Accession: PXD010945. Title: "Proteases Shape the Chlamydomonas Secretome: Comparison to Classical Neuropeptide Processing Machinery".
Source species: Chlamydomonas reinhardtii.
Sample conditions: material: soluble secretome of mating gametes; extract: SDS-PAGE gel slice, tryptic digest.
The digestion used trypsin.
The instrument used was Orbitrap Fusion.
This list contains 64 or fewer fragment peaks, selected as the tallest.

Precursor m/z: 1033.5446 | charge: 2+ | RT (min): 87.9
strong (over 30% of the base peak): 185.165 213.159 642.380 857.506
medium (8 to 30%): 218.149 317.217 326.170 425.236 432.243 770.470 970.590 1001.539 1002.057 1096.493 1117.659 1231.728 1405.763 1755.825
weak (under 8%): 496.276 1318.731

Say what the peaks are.
ion	m/z
y2	218.149
y3	317.217
y4	432.243
y6	642.380
y7	770.470
y8	857.506
y9	970.590
y10	1117.659
y12	1318.731
y13	1405.763
b2	213.159
b10	1096.493
b5-H2O	496.276
a2	185.165
precursor-CH4SO++	1001.539
internal PID	326.170
internal PIDV	425.236

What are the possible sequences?
VLVSDM(+15.99)SSNFISKPIDVAK
Confidence: 99%

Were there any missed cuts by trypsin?
Missed cleavages: none.

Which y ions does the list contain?
y2, y3, y4, y6, y7, y8, y9, y10, y12 and y13.